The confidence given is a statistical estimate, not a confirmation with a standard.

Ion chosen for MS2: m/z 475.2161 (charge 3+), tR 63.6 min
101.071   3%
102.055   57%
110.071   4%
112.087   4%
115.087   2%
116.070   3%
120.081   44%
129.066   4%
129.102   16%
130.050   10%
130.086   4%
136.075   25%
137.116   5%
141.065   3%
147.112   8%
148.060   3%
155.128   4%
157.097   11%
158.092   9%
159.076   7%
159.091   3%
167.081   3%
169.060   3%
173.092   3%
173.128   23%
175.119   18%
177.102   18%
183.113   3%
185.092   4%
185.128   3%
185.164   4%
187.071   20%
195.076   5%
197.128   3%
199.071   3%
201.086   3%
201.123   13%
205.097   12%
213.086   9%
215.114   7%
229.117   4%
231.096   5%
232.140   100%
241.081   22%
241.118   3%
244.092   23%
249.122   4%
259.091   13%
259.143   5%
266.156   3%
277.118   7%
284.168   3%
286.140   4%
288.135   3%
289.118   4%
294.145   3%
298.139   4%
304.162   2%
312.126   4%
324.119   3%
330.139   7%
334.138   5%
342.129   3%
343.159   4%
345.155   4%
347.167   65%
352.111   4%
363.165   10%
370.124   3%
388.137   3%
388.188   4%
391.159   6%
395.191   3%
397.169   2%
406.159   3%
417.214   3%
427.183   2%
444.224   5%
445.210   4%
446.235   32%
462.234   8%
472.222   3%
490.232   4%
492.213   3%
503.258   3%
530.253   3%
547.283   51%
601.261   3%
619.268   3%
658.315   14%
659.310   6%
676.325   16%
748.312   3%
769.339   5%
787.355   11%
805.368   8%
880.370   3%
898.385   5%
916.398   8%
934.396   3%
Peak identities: 175.12 (y1), 232.14 (y2), 347.17 (y3), 446.24 (y4), 547.28 (y5), 676.33 (y6), 805.37 (y7), 157.10 (b2), 286.14 (b3), 343.16 (b4), 490.23 (b5), 619.27 (b6), 748.31 (b7), 158.09 (y1-NH3), 215.11 (y2-NH3), 330.14 (y3-NH3), 530.25 (y5-NH3), 658.32 (y6-H2O), 787.36 (y7-H2O), 916.40 (y8-H2O), 472.22 (b5-H2O), 601.26 (b6-H2O), 129.10 (a2), 462.23 (a5), 159.08 (int. GE-CO), 169.06 (int. GE-H2O), 173.13 (int. TV-CO), 177.10 (int. GF-CO), 183.11 (int. TV-H2O), 187.07 (int. GE), 201.12 (int. TV), 205.10 (int. GF), 213.09 (int. ET-H2O), 231.10 (int. ET), 241.08 (int. EE-H2O), 244.09 (int. GEG), 249.12 (int. FE-CO), 259.09 (int. EE), 277.12 (int. FE), 334.14 (int. EGF), 370.12 (int. EEE-H2O), 388.14 (int. EEE), 391.16 (int. GEGF), 406.16 (int. FEE), 102.06 (imm E), 112.09 (imm R-NH3), 120.08 (imm F)
Rank 1: VGEGFEEETVDGR
Match confidence: very high
Modifications: none
Chemical formula: C59H90N16O25
Theoretical neutral mass: 1422.6263 Da
Share of listed intensity explained: 76%
Bond coverage: 11 of 12
Precursor neutral mass: 1422.626 Da
Residues whose order the peaks leave open: V1-G2

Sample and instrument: Source species: Homo sapiens. Experimental condition: material: breast tumour tissue (FFPE) spiked with super-SILAC mix. Cleaved with trypsin. Note that fragmentation was by HCD.